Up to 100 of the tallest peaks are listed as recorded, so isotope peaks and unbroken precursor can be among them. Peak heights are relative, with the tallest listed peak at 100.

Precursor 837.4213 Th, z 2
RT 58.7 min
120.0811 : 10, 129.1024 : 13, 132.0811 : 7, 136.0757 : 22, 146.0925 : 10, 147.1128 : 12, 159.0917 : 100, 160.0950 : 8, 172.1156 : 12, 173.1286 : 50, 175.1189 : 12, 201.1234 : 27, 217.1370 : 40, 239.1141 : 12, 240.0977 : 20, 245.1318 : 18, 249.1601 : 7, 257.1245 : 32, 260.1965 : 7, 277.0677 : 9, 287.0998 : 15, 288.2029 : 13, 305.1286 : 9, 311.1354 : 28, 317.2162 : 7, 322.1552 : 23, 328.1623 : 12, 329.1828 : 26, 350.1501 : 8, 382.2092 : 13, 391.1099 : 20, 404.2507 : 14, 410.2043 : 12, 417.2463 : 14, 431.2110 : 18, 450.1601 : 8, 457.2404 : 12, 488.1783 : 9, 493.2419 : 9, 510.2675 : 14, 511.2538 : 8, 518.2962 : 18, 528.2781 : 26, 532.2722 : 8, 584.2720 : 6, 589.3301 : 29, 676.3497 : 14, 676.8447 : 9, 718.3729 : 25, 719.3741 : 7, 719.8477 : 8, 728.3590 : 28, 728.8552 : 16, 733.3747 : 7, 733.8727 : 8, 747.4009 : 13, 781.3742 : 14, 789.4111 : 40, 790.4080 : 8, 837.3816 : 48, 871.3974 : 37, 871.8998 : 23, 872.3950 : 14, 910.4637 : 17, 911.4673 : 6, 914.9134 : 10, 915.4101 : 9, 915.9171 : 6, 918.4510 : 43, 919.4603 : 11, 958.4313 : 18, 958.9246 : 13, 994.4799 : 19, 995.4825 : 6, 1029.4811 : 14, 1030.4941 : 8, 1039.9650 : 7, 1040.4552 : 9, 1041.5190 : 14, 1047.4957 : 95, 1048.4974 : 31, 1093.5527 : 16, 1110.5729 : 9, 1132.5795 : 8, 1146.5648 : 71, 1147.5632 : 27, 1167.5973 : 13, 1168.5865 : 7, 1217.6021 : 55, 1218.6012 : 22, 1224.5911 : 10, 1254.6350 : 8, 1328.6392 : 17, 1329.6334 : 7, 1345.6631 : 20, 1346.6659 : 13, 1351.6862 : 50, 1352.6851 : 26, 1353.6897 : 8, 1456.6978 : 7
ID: SIQQAVEEAEANSGLK 99%
Mods: none
Elemental formula: C69H116N20O28
Mass error: +0.7 ppm
Cleavages seen: 14 of 15
Protein match: Cell division protein FtsA (ftsA, A0A1H4JFH8)
Observed mass: 1672.828 Da
Ion assignments: 129.1024: y1-H2O | 147.1128: y1 | 173.1286: a2 | 201.1234: b2 | 257.1245: internal QQ | 260.1965: y2 | 317.2162: y3 | 328.1623: internal QQA | 329.1828: b3 | 404.2507: y4 | 457.2404: b4 | 510.2675: b5-H2O | 511.2538: b5-NH3 | 518.2962: y5 | 528.2781: b5 | 589.3301: y6 | 718.3729: y7 | 719.3741: y7 M+1 | 728.3590: y14-H2O++ | 728.8552: y14-H2O++ M+1 | 789.4111: y8 | 790.4080: y8 M+1 | 918.4510: y9 | 919.4603: y9 M+1 | 1029.4811: y10-H2O | 1047.4957: y10 | 1048.4974: y10 M+1 | 1146.5648: y11 | 1147.5632: y11 M+1 | 1217.6021: y12 | 1218.6012: y12 M+1 | 1328.6392: y13-NH3 | 1329.6334: y13-NH3 M+1 | 1345.6631: y13 | 1346.6659: y13 M+1 | 1456.6978: y14-NH3

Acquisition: Organism(s): Maribacter sp. MAR_2009_72. Sample conditions: strain: MAR_2009_72 (DSM 29384); material: cells; medium: HaHa_100V with 0.3 g/L casamino acids; treatment: galactose; dose: 2 g/L; time: harvest at OD600 0.25. Digestion of the proteins employed trypsin. The instrument was Q Exactive HF, and the fragmentation method was HCD.